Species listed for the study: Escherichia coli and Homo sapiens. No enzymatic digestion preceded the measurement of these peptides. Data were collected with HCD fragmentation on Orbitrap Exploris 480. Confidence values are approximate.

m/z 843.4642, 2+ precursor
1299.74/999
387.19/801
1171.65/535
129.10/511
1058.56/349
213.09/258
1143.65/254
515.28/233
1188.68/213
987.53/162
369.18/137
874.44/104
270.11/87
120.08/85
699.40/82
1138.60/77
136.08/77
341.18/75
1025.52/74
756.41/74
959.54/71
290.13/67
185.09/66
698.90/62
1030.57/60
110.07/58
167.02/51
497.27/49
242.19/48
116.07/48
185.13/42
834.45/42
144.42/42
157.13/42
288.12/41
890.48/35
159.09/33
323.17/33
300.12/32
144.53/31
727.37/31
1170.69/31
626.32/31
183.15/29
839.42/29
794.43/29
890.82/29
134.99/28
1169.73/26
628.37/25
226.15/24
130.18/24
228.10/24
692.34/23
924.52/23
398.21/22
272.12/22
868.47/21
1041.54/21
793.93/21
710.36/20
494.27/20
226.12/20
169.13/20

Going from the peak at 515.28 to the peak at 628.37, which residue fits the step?
The gap is 113.09, which matches leucine or isoleucine (L/I), residue mass 113.08.

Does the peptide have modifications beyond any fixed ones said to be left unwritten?
Yes. Modification entry: acetylation on the N-terminus.

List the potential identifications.
* [+42.0106]-ANLERTFIAIKPDGV, high, 99%

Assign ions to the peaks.
120.08 imm(F)
157.13 IA-CO internal
185.09 PD-CO internal
185.13 IA internal
213.09 PD internal
226.15 KP internal
228.10 b2
242.19 IK internal
270.11 PDG internal
272.12 y3-H2O
290.13 y3
323.17 b3-H2O
341.18 b3
369.18 y4-H2O
387.19 y4
398.21 KPDG internal
494.27 b8 2+
497.27 y5-H2O
515.28 y5
626.32 b5
628.37 y6
698.90 b12 2+
699.40 y7
727.37 b6
756.41 b13 2+
874.44 b7
987.53 b8
1030.57 a9
1041.54 b9-NH3
1058.56 b9
1143.65 a10
1171.65 b10
1299.74 b11

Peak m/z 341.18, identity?
m/z 341.18, ion b3, the first 3 residues (ANL), charge 1+.